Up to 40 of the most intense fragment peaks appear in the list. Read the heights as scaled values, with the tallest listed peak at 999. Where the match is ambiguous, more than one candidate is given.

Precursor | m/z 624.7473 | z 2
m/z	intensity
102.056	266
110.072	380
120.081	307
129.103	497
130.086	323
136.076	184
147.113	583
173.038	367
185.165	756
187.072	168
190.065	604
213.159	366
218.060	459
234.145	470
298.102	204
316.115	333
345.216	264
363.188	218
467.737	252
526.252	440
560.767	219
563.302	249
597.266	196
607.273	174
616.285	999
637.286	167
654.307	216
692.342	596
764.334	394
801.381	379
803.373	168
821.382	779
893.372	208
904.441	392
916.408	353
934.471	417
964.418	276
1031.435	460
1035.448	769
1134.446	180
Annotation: y_1 +K (147.113); y_2 +S (234.145); y_3 +E (363.188); y_4 +Y (526.252); y_5 +Q (654.307); y_6 +F (801.381); y_7 +D (916.408); y_8 +N(+0.98) (1031.435); y_9 +C (1134.446); b_2 +NC (218.060); y_1-H2O (129.103); y_1-NH3 (130.086); y_5-NH3 (637.286); a_2 (190.065); imm(E) (102.056); imm(F) (120.081); imm(Y) (136.076)
Hits:
- NCN(+0.98)DFQYESK	99%
Formula: C52H73N13O21S
Error: +2.9 ppm
Bond coverage: 9 of 9
Neutral mass: 1247.480 Da
Order not fixed by the main ion series: none

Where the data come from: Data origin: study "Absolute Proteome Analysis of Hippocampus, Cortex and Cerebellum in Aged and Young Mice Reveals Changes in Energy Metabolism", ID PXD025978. The sample was prepared from Mus musculus. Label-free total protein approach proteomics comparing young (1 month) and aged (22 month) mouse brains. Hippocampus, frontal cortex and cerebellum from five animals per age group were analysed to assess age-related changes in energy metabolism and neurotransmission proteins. Conditions of this sample: strain: C57BL/10J; extract: SDS lysate, MED FASP LysC and trypsin digest. Protease: trypsin. The measurements used Q Exactive HF as the mass spectrometer and HCD for fragmentation.